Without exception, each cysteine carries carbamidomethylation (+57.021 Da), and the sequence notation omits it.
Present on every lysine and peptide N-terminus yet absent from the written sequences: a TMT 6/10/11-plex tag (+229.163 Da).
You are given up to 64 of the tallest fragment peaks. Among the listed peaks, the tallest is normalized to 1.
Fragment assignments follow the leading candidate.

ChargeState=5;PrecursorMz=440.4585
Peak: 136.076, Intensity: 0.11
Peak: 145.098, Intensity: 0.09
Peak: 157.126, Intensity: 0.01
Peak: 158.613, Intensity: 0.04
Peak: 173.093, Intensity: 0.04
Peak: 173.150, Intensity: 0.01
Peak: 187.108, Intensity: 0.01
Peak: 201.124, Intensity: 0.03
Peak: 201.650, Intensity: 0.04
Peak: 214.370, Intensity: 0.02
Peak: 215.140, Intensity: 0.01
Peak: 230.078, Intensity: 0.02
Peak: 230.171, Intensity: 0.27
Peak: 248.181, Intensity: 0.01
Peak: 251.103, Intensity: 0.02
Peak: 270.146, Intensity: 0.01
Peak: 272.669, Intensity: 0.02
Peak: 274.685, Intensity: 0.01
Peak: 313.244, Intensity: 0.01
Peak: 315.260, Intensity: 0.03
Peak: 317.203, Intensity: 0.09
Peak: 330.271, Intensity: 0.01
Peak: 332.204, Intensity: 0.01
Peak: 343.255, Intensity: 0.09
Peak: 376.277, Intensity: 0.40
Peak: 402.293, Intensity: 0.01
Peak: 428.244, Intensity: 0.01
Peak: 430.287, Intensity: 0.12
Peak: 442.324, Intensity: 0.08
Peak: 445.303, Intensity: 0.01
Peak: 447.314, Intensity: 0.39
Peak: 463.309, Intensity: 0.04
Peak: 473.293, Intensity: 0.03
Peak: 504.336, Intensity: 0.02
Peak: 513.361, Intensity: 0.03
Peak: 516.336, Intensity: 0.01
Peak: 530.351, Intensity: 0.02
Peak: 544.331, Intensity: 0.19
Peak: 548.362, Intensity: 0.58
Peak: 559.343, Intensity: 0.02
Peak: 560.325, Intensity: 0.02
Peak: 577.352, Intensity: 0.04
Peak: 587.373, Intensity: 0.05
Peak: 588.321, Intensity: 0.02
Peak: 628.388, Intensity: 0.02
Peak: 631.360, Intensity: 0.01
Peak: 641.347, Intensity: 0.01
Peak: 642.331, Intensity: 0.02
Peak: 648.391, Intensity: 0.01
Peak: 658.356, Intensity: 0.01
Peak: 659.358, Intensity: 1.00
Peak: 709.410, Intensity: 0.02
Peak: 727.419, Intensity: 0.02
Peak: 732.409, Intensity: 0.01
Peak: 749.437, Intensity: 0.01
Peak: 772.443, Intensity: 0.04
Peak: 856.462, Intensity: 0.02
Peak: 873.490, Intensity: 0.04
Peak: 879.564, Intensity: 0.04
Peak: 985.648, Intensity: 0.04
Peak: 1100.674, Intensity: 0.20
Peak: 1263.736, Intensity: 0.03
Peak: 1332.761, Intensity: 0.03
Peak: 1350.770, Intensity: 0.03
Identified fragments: 136.076 (immonium Y); 230.171 (cleaved tag); 315.260 (a(1)); 343.255 (b(1)); 376.277 (y(1)); 442.324 (b(2)); 445.303 (y(2)-H2O); 463.309 (y(2)); 513.361 (b(3)); 544.331 (int. ADK); 559.343 (y(3)-H2O); 560.325 (y(3)-NH3); 577.352 (y(3)); 588.321 (int. DKD); 628.388 (b(4)); 631.360 (y(4)-NH3); 648.391 (y(4)); 659.358 (int. ADKD); 732.409 (y(5)-NH3); 749.437 (y(5)); 985.648 (b(5)); 1100.674 (b(6)); 1263.736 (b(7)); 1332.761 (b(8)-H2O); 1350.770 (b(8))
First choice: IVADKDYSVTANSK - high, 99%
Modified residues: only the fixed ones | Formula: C89[13C]12H167N20[15N]3O30 | Calculated mass: 2197.2563 Da | Explained intensity: 58% | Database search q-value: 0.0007 | Protein's organism: Homo sapiens | Stretches of unproven order: none

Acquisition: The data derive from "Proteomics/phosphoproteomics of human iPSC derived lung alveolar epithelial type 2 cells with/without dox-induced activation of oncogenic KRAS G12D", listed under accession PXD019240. The sample was prepared from Homo sapiens. Conditions of this sample: strain: iPSC line with NKX2-1 GFP and SFTPC tdTomato reporters; material: iPSC-derived alveolar epithelial type 2 cells; genotype: doxycycline-inducible KRAS G12D in AAVS1; extract: whole proteome; tmt mix: doxycycline vs vehicle. Digested with trypsin. Instrument of acquisition: Q Exactive HF-X. The software merged each recognised isotope cluster into one peak at charge 1.